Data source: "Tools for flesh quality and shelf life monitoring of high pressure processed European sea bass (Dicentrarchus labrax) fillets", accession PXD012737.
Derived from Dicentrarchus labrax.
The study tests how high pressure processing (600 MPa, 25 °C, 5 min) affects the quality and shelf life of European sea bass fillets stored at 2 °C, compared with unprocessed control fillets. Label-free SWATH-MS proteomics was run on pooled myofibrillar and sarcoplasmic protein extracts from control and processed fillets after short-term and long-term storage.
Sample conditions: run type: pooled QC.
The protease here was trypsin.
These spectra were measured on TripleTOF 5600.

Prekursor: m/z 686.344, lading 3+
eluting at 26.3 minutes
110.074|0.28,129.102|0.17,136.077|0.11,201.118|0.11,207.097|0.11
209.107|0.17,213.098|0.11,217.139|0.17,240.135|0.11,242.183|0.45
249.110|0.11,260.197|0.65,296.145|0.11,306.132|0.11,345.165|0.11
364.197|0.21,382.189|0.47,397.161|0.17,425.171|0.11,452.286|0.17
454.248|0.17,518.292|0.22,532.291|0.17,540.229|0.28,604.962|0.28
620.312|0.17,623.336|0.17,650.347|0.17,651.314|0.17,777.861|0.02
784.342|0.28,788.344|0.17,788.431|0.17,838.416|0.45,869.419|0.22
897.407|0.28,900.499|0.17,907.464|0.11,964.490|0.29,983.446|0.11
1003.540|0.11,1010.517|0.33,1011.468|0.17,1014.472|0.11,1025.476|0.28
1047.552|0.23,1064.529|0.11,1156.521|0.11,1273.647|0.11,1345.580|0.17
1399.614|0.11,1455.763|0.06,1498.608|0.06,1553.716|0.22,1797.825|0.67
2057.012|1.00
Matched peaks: 260.197 = y2 +LK, 788.431 = y6, 838.416 = y14^2, 382.189 = b3 +MLH, 784.342 = b7, 897.407 = b8 +L, 1010.517 = b9 +L, 1797.825 = b15, 129.102 = y1-18, 217.139 = a2, 869.419 = a8, 2057.012 = prec, 110.074 = imm(H), 136.077 = imm(Y)
Peptide candidates:
* MLHASEDLLMQHYIDLK, fairly confident
Modified residues: none | Theoretical neutral mass: 2056.0122 Da | Bonds covered: 6 of 16 | Source protein: Nucleoside diphosphate kinase (LOC127372923, A0A8C4GH80) | Position in protein: 41-57 | Organism: Dicentrarchus labrax | Measured neutral mass: 2056.010 Da | Order taken from the database: M1-H3, A4-D7, M10-Q11, H12-D15, L16-K17